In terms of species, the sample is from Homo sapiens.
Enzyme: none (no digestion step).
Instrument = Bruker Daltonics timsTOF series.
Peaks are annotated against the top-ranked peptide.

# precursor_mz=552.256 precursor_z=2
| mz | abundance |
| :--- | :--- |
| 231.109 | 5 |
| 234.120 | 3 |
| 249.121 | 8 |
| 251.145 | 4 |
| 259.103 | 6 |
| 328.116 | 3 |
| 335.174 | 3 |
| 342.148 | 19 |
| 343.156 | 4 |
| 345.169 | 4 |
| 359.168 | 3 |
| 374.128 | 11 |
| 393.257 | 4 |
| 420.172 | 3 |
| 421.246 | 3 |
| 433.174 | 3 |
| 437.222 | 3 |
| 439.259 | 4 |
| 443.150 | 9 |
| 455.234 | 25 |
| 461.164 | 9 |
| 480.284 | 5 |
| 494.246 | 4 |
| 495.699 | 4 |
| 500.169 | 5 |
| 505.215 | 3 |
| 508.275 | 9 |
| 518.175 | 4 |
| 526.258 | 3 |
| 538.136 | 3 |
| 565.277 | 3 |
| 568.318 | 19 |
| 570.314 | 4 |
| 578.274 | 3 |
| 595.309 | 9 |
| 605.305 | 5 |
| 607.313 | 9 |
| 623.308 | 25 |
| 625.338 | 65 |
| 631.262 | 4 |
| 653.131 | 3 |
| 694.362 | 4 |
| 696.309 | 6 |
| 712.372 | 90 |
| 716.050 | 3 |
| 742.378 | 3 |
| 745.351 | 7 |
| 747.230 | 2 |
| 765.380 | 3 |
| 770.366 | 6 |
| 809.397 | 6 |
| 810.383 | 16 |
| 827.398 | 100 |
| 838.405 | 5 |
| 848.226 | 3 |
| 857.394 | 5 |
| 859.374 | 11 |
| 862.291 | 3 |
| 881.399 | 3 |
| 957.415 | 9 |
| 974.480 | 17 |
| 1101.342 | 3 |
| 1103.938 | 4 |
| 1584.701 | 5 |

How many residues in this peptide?
Residue count: 9.

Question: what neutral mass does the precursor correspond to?
The neutral mass is 1102.497 Da, from (m/z − 1.00728) × 2.

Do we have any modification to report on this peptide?
No modifications to list.

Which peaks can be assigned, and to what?
- y2, 342.148
- y3, 455.234
- y4, 568.318
- y5, 625.338
- y6, 712.372
- y7, 827.398
- y8, 974.480
- y3-H2O, 437.222
- y6-H2O, 694.362
- y7-H2O, 809.397
- b2-H2O, 259.103
- b3-H2O, 374.128
- b4-H2O, 461.164
- b5-H2O, 518.175
- b6-H2O, 631.262
- b8-H2O, 881.399
- a2, 249.121
- internal LH, 251.145
- internal GLLH, 421.246
- y2+i, 343.156

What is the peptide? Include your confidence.
* EFDSGLLHW | very high